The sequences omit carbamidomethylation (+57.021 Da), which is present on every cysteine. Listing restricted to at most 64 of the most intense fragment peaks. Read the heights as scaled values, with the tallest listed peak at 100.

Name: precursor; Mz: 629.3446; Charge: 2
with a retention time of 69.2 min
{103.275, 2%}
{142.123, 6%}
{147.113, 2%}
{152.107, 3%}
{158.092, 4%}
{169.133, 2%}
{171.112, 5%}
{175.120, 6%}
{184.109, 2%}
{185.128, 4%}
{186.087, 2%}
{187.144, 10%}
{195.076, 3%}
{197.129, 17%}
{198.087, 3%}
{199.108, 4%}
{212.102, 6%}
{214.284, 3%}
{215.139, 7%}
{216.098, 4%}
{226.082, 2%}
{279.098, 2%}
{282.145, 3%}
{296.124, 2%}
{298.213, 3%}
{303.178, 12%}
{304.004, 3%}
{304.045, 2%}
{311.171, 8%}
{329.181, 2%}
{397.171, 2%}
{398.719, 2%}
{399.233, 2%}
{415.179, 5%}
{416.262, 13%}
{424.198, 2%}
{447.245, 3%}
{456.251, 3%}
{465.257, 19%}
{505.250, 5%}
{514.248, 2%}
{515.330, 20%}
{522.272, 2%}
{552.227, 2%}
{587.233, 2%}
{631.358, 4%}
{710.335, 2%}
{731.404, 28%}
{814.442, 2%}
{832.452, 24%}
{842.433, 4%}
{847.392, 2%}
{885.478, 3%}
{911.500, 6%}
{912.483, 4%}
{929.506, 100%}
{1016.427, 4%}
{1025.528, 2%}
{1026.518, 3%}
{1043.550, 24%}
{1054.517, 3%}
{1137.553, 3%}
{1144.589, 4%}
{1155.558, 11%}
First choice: LTNPTTDVLGAR (prob. 99%)
Theoretical neutral mass: 1256.6725 Da
Error: +1.7 ppm
Backbone bonds with an ion: 9 of 11
From protein: O-acetylhomoserine (Thiol)-lyase (metY, A0AAI8ML10)
Residues: 62-73
Species: Helicobacter cinaedi
Measured neutral mass: 1256.675 Da
Order not fixed by the main ion series: T6-D7, G10-A11
Peak labels: 158.09 (y1-NH3), 171.11 (internal LG), 175.12 (y1), 184.11 (internal NP-CO), 187.14 (a2), 197.13 (b2-H2O), 198.09 (internal TN-H2O), 199.11 (internal PT), 212.10 (internal NP), 215.14 (b2), 216.10 (internal TN), 303.18 (y3), 311.17 (b3-H2O), 329.18 (b3), 399.23 (y4-NH3), 415.18 (internal PTTD), 416.26 (y4), 456.25 (y9-H2O^2), 465.26 (y9^2), 514.25 (internal PTTDV), 515.33 (y5), 731.40 (y7), 814.44 (y8-H2O), 832.45 (y8), 842.43 (b8), 911.50 (y9-H2O), 912.48 (y9-NH3), 929.51 (y9), 1025.53 (y10-H2O), 1026.52 (y10-NH3), 1043.55 (y10), 1144.59 (y11)

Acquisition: This one is from Helicobacter cinaedi CCUG 18818 = ATCC BAA-847. The sample: strain: ATCC BAA-847. The digesting enzyme was trypsin. Data acquired on Q Exactive HF.